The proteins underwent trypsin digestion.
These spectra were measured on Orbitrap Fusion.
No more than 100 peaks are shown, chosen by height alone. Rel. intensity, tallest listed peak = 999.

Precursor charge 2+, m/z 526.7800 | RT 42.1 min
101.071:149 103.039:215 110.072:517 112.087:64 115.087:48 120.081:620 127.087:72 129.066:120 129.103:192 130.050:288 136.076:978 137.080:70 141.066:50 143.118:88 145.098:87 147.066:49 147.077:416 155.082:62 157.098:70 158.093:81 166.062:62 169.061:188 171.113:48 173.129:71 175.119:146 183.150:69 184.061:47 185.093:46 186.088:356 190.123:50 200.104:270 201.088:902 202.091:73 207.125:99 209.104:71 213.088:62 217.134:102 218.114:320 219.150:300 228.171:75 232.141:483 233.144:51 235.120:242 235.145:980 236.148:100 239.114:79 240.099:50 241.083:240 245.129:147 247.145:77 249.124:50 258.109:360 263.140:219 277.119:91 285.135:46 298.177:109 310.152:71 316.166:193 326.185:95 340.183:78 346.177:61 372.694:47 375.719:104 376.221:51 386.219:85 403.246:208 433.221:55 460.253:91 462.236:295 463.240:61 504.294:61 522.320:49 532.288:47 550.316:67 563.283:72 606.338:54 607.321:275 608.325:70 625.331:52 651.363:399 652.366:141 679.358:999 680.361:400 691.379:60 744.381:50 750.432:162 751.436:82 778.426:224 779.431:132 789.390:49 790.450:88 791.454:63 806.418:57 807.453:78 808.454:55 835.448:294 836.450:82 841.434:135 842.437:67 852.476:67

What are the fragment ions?
y2 +QA at 218.114 | y7 at 806.418 | b2 +FV at 247.145 | b3 +R at 403.246 | b4 +F at 550.316 | b5 +E at 679.358 | b5²⁺ at 340.183 | b6 +V at 778.426 | b7 +G at 835.448 | y2-H2O at 200.104 | y2-NH3 at 201.088 | y3-NH3 at 258.109 | y7-NH3 at 789.390 | b3-NH3 at 386.219 | a2 at 219.150 | a4 at 522.320 | a5 at 651.363 | a6 at 750.432 | a7 at 807.453 | RFE internal at 433.221 | VRFE internal at 532.288 | imm Q at 101.071 | imm R-NH3 at 112.087 | imm F at 120.081 | y2-NH3+i at 202.091 | a5+i at 652.366 | b5+i at 680.361 | a6+i at 751.436 | b6+i at 779.431 | a7+i at 808.454 | b7+i at 836.450

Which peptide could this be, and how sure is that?
FVRFEVGQA
Confidence: 0.95
Alternatives: none

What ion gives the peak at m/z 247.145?
The annotation at m/z 247.145 is b2, which stands for the first 2 residues (FV), charge 1+.

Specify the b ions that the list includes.
b2, b3, b4, b5, b6 and b7.

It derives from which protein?
Elongation factor Ts (tsf, A0QJ27), residues 267 to 275 (not unique: other genes encoding it, 1).